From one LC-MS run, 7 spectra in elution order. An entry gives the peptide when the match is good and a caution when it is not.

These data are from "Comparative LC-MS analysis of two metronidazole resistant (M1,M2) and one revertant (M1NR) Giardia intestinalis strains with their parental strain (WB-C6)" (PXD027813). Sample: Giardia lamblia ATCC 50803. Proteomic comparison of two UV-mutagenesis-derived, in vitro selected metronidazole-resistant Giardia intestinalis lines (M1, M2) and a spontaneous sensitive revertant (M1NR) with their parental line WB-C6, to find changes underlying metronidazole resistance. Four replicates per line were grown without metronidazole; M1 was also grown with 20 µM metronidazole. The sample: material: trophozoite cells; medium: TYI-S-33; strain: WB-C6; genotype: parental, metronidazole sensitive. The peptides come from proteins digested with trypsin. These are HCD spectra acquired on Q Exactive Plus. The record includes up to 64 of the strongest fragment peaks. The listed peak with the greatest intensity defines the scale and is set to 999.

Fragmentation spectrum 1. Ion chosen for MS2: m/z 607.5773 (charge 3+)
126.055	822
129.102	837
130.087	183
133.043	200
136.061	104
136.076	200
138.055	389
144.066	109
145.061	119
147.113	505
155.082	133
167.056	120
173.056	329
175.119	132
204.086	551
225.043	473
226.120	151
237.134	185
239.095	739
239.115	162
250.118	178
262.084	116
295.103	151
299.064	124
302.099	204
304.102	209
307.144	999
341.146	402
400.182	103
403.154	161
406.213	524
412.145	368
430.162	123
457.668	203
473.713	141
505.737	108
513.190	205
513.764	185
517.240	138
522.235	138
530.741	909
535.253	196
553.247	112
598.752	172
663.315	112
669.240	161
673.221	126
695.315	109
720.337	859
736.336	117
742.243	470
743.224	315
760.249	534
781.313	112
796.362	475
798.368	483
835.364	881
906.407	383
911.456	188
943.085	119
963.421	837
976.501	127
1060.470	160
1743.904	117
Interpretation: NC[Carbamidomethyl]HTC[Carbamidomethyl]SPGADGQEVC[Carbamidomethyl]K at M+1, 0.99
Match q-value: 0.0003
Assigned peaks:
126.055	822	?
129.102	837	y1-H2O
130.087	183	y1-NH3
133.043	200	imm(C(cam))
136.061	104	?
136.076	200	?
138.055	389	?
144.066	109	?
145.061	119	internal DG-CO
147.113	505	y1
155.082	133	internal PG
167.056	120	?
173.056	329	internal DG
175.119	132	?
204.086	551	?
225.043	473	?
226.120	151	internal PGA
237.134	185	?
239.095	739	?
239.115	162	internal HT
250.118	178	?
262.084	116	internal TC[Carbamidomethyl]
295.103	151	?
299.064	124	?
302.099	204	?
304.102	209	?
307.144	999	y2
341.146	402	internal PGAD
400.182	103	?
403.154	161	?
406.213	524	y3
412.145	368	b3
430.162	123	internal DGQE
457.668	203	b8^2+
473.713	141	?
505.737	108	?
513.190	205	b4
513.764	185	?
517.240	138	y4-H2O
522.235	138	y10-NH3^2+
530.741	909	y10^2+
535.253	196	y4
553.247	112	?
598.752	172	?
663.315	112	y5
669.240	161	?
673.221	126	b5
695.315	109	?
720.337	859	y6
736.336	117	?
742.243	470	b6-H2O
743.224	315	b6-NH3
760.249	534	b6
781.313	112	?
796.362	475	?
798.368	483	?
835.364	881	y7
906.407	383	y8
911.456	188	?
943.085	119	?
963.421	837	y9
976.501	127	?
1060.470	160	y10
1743.904	117	?

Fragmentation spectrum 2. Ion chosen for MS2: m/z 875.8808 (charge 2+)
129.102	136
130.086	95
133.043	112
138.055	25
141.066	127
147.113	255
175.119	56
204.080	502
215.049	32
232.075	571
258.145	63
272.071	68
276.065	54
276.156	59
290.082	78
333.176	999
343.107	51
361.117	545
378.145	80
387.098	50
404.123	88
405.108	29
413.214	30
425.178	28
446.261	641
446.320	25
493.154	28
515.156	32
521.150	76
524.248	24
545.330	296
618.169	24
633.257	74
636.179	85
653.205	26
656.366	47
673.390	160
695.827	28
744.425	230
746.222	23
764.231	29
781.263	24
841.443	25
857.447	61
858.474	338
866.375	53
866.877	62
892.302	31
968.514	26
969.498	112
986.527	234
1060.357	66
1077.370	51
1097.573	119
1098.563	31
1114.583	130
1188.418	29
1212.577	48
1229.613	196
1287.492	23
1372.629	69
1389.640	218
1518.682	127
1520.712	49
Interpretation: C[Carbamidomethyl]AEC[Carbamidomethyl]DQQNAQVIGEK at M+1, 0.99
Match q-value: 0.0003
Assigned peaks:
129.102	136	y1-H2O
130.086	95	y1-NH3
133.043	112	a1
138.055	25	?
141.066	127	?
147.113	255	y1
175.119	56	?
204.080	502	a2
215.049	32	?
232.075	571	b2
258.145	63	y2-H2O
272.071	68	internal EC[Carbamidomethyl]-H2O
276.065	54	internal C[Carbamidomethyl]D
276.156	59	y2
290.082	78	internal EC[Carbamidomethyl]
333.176	999	y3
343.107	51	b3-H2O
361.117	545	b3
378.145	80	?
387.098	50	internal EC[Carbamidomethyl]D-H2O
404.123	88	internal C[Carbamidomethyl]DQ
405.108	29	internal EC[Carbamidomethyl]D
413.214	30	internal NAQV
425.178	28	?
446.261	641	y4
446.320	25	?
493.154	28	a4
515.156	32	?
521.150	76	b4
524.248	24	?
545.330	296	y5
618.169	24	b5-H2O
633.257	74	?
636.179	85	b5
653.205	26	?
656.366	47	y6-NH3
673.390	160	y6
695.827	28	?
744.425	230	y7
746.222	23	b6-H2O
764.231	29	b6
781.263	24	?
841.443	25	y8-NH3
857.447	61	?
858.474	338	y8
866.375	53	precursor-H2O^2+
866.877	62	precursor-NH3^2+
892.302	31	b7
968.514	26	y9-H2O
969.498	112	y9-NH3
986.527	234	y9
1060.357	66	b9-NH3
1077.370	51	b9
1097.573	119	?
1098.563	31	?
1114.583	130	y10
1188.418	29	?
1212.577	48	y11-NH3
1229.613	196	y11
1287.492	23	?
1372.629	69	y12-NH3
1389.640	218	y12
1518.682	127	y13
1520.712	49	?

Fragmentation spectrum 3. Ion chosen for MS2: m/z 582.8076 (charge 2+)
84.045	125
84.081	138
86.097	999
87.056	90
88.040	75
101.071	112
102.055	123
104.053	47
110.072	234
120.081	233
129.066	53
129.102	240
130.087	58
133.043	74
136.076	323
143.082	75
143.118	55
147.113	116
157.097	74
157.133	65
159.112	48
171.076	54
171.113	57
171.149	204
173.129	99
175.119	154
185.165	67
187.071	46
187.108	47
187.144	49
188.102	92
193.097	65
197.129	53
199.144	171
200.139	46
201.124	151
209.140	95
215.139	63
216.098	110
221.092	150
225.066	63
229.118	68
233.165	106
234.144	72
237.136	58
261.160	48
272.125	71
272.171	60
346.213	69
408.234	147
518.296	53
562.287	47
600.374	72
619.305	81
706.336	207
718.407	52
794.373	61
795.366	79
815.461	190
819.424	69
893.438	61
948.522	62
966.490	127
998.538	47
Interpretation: NTSNFGPVLSK at M+1, 0.60; alternatively anything else, 0.40
Assigned peaks:
84.045	125	?
84.081	138	imm(K-NH3)
86.097	999	imm(L/I)
87.056	90	a1
88.040	75	?
101.071	112	?
102.055	123	?
104.053	47	?
110.072	234	?
120.081	233	imm(F)
129.066	53	?
129.102	240	y1-H2O
130.087	58	y1-NH3
133.043	74	?
136.076	323	?
143.082	75	?
143.118	55	?
147.113	116	y1
157.097	74	?
157.133	65	?
159.112	48	?
171.076	54	?
171.113	57	?
171.149	204	?
173.129	99	?
175.119	154	?
185.165	67	?
187.071	46	?
187.108	47	?
187.144	49	?
188.102	92	a2
193.097	65	?
197.129	53	?
199.144	171	?
200.139	46	?
201.124	151	?
209.140	95	?
215.139	63	?
216.098	110	b2
221.092	150	?
225.066	63	?
229.118	68	?
233.165	106	?
234.144	72	y2
237.136	58	?
261.160	48	?
272.125	71	?
272.171	60	?
346.213	69	?
408.234	147	?
518.296	53	?
562.287	47	?
600.374	72	y6
619.305	81	?
706.336	207	?
718.407	52	?
794.373	61	?
795.366	79	?
815.461	190	?
819.424	69	?
893.438	61	?
948.522	62	y9
966.490	127	?
998.538	47	?

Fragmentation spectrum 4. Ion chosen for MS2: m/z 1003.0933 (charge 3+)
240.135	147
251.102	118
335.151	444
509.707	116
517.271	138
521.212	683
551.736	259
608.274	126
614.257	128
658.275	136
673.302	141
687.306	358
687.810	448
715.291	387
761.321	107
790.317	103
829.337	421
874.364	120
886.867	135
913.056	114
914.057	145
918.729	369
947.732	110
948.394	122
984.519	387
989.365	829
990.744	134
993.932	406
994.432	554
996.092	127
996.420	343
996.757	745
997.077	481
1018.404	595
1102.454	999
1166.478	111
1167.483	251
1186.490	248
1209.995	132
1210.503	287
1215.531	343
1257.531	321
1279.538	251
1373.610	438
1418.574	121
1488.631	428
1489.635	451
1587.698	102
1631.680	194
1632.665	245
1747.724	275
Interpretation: YSPTHSGC[Carbamidomethyl]QPAAC[Carbamidomethyl]VDGTILC[Carbamidomethyl]NGHGEC[Carbamidomethyl]R at M+3, 0.99
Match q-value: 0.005
Assigned peaks:
240.135	147	internal PAA
251.102	118	b2
335.151	444	y2
509.707	116	b9^2+
517.271	138	?
521.212	683	y4
551.736	259	y9^2+
608.274	126	y10^2+
614.257	128	internal PAAC[Carbamidomethyl]VD
658.275	136	y5
673.302	141	b6
687.306	358	y12^2+
687.810	448	y12^2+ isotope
715.291	387	y6
761.321	107	?
790.317	103	?
829.337	421	y7
874.364	120	y15^2+
886.867	135	b17-NH3^2+
913.056	114	?
914.057	145	?
918.729	369	y25^3+
947.732	110	y26^3+
948.394	122	?
984.519	387	?
989.365	829	y8
990.744	134	?
993.932	406	y18^2+
994.432	554	y18^2+ isotope
996.092	127	precursor-H2O^3+
996.420	343	precursor-NH3^3+
996.757	745	precursor-NH3^3+ isotope
997.077	481	?
1018.404	595	b9
1102.454	999	y9
1166.478	111	y21^2+
1167.483	251	?
1186.490	248	b11
1209.995	132	y22^2+
1210.503	287	y22^2+ isotope
1215.531	343	y10
1257.531	321	b12
1279.538	251	?
1373.610	438	y12
1418.574	121	?
1488.631	428	y13
1489.635	451	y13 isotope
1587.698	102	y14
1631.680	194	b15
1632.665	245	?
1747.724	275	y15

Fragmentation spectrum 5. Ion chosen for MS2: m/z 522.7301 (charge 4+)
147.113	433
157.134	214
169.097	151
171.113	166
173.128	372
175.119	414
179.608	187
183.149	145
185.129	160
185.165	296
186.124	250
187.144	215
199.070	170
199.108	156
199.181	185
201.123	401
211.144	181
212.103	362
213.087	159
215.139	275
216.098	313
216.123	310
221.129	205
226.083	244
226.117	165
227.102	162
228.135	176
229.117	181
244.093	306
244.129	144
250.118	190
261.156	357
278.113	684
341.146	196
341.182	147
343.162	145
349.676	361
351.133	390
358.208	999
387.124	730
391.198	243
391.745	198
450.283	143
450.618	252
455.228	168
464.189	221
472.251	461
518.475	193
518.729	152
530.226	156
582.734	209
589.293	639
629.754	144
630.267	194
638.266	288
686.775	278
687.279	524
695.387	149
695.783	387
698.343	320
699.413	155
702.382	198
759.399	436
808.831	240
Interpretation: NENVYDLNFKDPENPNK plus a calcium ion in place of two protons (+37.947 Da), site not determined, 0.40; alternatively anything else, 0.60
Assigned peaks:
147.113	433	y1
157.134	214	?
169.097	151	?
171.113	166	?
173.128	372	?
175.119	414	?
179.608	187	y3^2+
183.149	145	?
185.129	160	?
185.165	296	?
186.124	250	?
187.144	215	?
199.070	170	?
199.108	156	?
199.181	185	?
201.123	401	?
211.144	181	?
212.103	362	?
213.087	159	?
215.139	275	?
216.098	313	a2
216.123	310	?
221.129	205	?
226.083	244	b2-H2O
226.117	165	?
227.102	162	?
228.135	176	?
229.117	181	?
244.093	306	b2
244.129	144	y2-NH3
250.118	190	?
261.156	357	y2
278.113	684	?
341.146	196	internal PEN
341.182	147	y3-NH3
343.162	145	internal ENV
349.676	361	y6^2+
351.133	390	?
358.208	999	y3
387.124	730	?
391.198	243	internal FKD
391.745	198	?
450.283	143	?
450.618	252	?
455.228	168	y4-NH3
464.189	221	?
472.251	461	y4
518.475	193	precursor-NH3^4+
518.729	152	precursor-NH3^4+ isotope
530.226	156	?
582.734	209	?
589.293	639	?
629.754	144	b10-NH3^2+
630.267	194	?
638.266	288	b10^2+
686.775	278	b11-H2O^2+
687.279	524	?
695.387	149	?
695.783	387	b11^2+
698.343	320	y6
699.413	155	?
702.382	198	?
759.399	436	?
808.831	240	b13^2+

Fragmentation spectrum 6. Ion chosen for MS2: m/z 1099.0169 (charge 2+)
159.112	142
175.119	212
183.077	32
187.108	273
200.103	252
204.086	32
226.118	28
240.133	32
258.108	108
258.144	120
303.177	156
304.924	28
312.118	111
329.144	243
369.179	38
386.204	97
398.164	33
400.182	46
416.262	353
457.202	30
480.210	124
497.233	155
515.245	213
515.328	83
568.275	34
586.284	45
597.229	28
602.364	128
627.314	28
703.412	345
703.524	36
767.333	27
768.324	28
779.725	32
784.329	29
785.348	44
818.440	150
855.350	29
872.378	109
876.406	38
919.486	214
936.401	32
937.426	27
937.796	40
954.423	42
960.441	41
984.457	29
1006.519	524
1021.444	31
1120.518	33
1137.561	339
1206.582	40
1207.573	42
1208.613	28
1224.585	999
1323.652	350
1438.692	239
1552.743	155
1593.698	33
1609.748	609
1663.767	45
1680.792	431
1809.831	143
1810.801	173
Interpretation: SVAQEAGNDVSMSTDTSVLQR at M+2, 0.99
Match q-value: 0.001
Assigned peaks:
159.112	142	a2
175.119	212	y1
183.077	32	?
187.108	273	b2
200.103	252	internal AQ
204.086	32	?
226.118	28	?
240.133	32	b3-H2O
258.108	108	internal QE
258.144	120	b3
303.177	156	y2
304.924	28	?
312.118	111	?
329.144	243	internal AQE
369.179	38	b4-NH3
386.204	97	b4
398.164	33	?
400.182	46	internal AQEA
416.262	353	y3
457.202	30	?
480.210	124	?
497.233	155	b5-H2O
515.245	213	b5
515.328	83	y4
568.275	34	b6-H2O
586.284	45	b6
597.229	28	?
602.364	128	y5
627.314	28	?
703.412	345	y6
703.524	36	?
767.333	27	?
768.324	28	?
779.725	32	?
784.329	29	?
785.348	44	?
818.440	150	y7
855.350	29	b9-NH3
872.378	109	b9
876.406	38	?
919.486	214	y8
936.401	32	?
937.426	27	?
937.796	40	?
954.423	42	b10-NH3
960.441	41	y18-H2O^2+
984.457	29	?
1006.519	524	y9
1021.444	31	?
1120.518	33	y10-NH3
1137.561	339	y10
1206.582	40	y11-H2O
1207.573	42	y11-NH3
1208.613	28	?
1224.585	999	y11
1323.652	350	y12
1438.692	239	y13
1552.743	155	y14
1593.698	33	?
1609.748	609	y15
1663.767	45	y16-NH3
1680.792	431	y16
1809.831	143	y17
1810.801	173	?

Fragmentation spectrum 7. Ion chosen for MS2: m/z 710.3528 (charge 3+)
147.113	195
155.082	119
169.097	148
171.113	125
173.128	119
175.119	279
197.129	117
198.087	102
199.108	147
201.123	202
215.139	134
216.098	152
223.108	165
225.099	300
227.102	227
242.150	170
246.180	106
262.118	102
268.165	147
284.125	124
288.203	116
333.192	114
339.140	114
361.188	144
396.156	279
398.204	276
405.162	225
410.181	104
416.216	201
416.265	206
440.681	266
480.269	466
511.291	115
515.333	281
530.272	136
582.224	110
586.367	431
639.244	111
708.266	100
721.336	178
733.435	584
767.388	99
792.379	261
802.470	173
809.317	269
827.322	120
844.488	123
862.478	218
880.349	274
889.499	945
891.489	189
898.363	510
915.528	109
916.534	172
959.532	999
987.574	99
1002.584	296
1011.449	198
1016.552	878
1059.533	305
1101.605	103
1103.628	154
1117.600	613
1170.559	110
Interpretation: SHNAGDGSTALTGPEFAVQLR at M+1, 0.99
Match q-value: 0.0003
Assigned peaks:
147.113	195	?
155.082	119	internal GP
169.097	148	?
171.113	125	internal AV
173.128	119	?
175.119	279	y1
197.129	117	internal LT-H2O
198.087	102	?
199.108	147	internal PE-CO
201.123	202	?
215.139	134	internal LT
216.098	152	?
223.108	165	?
225.099	300	b2
227.102	227	internal PE
242.150	170	internal QL
246.180	106	?
262.118	102	?
268.165	147	?
284.125	124	internal GPE
288.203	116	y2
333.192	114	?
339.140	114	b3
361.188	144	?
396.156	279	?
398.204	276	?
405.162	225	b9-H2O^2+
410.181	104	b4
416.216	201	?
416.265	206	y3
440.681	266	b10-H2O^2+
480.269	466	y8^2+
511.291	115	?
515.333	281	y4
530.272	136	?
582.224	110	b6
586.367	431	y5
639.244	111	b7
708.266	100	b8-H2O
721.336	178	?
733.435	584	y6
767.388	99	?
792.379	261	?
802.470	173	?
809.317	269	b9-H2O
827.322	120	b9
844.488	123	?
862.478	218	y7
880.349	274	b10-H2O
889.499	945	?
891.489	189	?
898.363	510	b10
915.528	109	?
916.534	172	?
959.532	999	y8
987.574	99	?
1002.584	296	?
1011.449	198	b11
1016.552	878	y9
1059.533	305	?
1101.605	103	?
1103.628	154	?
1117.600	613	y10
1170.559	110	?